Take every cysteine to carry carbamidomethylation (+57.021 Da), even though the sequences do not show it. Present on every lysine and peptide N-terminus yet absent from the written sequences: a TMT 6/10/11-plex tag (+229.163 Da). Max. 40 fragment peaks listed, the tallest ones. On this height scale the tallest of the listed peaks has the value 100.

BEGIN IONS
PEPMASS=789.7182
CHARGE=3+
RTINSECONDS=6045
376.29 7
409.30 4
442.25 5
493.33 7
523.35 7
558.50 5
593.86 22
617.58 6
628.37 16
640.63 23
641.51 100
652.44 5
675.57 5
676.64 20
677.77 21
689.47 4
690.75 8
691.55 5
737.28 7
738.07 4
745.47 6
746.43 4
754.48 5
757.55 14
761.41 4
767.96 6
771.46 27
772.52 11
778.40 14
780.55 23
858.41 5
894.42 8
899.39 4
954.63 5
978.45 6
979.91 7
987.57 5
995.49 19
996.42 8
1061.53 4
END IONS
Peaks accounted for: y3+ (409.30), b2+ (442.25), b9++ (593.86), b4-H2O+ or b10-H2O++ (628.37), y5+ (652.44), b11-H2O++ (677.77), y12++ (690.75), b5+ (761.41), y6+ (780.55), y7+ (894.42), y8-NH3+ (978.45), b7+ (987.57), y8+ (995.49), y8+ isotope (996.42), b17++ (1061.53)
Rank 1: LVGM[Oxidation]DPEQASVTNQNEYAR
Confidence: 0.99
Chemical formula: C96[13C]4H160N27[15N]O36S
Theoretical neutral mass: 2366.1375 Da
Bond coverage: 10 of 18
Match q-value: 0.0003
From protein: Palmitoyltransferase ZDHHC20 (ZDHHC20, Q5W0Z9)
Protein positions: 296-314
Organism: Homo sapiens
Precursor neutral mass: 2366.133 Da
Residues the ladder does not order: L1-V2, G3-D5, P6-E7, Q8-A9, S10-V11, N15-E16, A18-R19

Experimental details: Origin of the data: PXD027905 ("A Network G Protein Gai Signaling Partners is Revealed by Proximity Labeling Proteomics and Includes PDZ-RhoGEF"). This sample is of Homo sapiens origin. Digest: trypsin. Data were collected with CID fragmentation on Orbitrap Fusion. Expect fragment mass errors of up to 0.5 m/z.